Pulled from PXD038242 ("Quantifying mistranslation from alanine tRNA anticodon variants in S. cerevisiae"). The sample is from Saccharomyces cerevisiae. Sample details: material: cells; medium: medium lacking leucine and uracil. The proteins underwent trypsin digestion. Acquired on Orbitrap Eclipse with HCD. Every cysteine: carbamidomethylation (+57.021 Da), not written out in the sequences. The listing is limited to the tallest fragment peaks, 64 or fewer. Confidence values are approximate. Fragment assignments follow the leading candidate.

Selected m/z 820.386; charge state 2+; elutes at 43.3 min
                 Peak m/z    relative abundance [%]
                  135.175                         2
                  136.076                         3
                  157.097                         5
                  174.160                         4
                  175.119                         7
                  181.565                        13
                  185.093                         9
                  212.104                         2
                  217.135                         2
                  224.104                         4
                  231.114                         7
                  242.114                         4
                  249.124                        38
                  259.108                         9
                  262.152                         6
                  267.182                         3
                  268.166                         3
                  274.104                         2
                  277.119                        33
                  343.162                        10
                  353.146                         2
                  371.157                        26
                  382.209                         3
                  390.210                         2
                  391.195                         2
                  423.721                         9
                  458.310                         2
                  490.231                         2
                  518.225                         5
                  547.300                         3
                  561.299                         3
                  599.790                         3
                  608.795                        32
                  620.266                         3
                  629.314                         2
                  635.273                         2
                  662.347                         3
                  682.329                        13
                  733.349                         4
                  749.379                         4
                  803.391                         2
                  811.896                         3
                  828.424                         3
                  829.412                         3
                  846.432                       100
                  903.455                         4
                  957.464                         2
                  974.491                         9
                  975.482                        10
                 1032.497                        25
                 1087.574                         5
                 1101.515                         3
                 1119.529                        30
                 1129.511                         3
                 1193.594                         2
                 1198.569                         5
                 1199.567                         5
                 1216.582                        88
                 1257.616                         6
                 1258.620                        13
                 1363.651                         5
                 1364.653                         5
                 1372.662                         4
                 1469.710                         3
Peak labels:
  175.119 y1
  262.152 y2
  391.195 y3
  561.299 y4
  662.347 y5
  749.379 y6
  846.432 y7
  423.721 y7++
  975.482 y8
  1032.497 y9
  1119.529 y10
  1216.582 y11
  608.795 y11++
  1363.651 y12
  682.329 y12++
  277.119 b2
  828.424 y7-H2O
  829.412 y7-NH3
  957.464 y8-H2O
  1101.515 y10-H2O
  1198.569 y11-H2O
  599.790 y11-H2O++
  259.108 b2-H2O
  249.124 a2
  157.097 internal-PS-CO
  185.093 internal-PS
  224.104 internal-PSG-H2O
  242.114 internal-PSG
  274.104 internal-SGE
  371.157 internal-PSGE
  1199.567 y11-H2O 13C
  1364.653 y12 13C
Best match: EFFPSGEPSTK(+42.01)ESR
Reliability: 0.99
Other contenders: none in contention
Mods: acetylation on K11 | Molecular formula: C72H106N18O26 | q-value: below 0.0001 | Protein's organism: Saccharomyces cerevisiae | Precursor neutral mass: 1638.757 Da | Order not fixed by the main ion series: E1-F2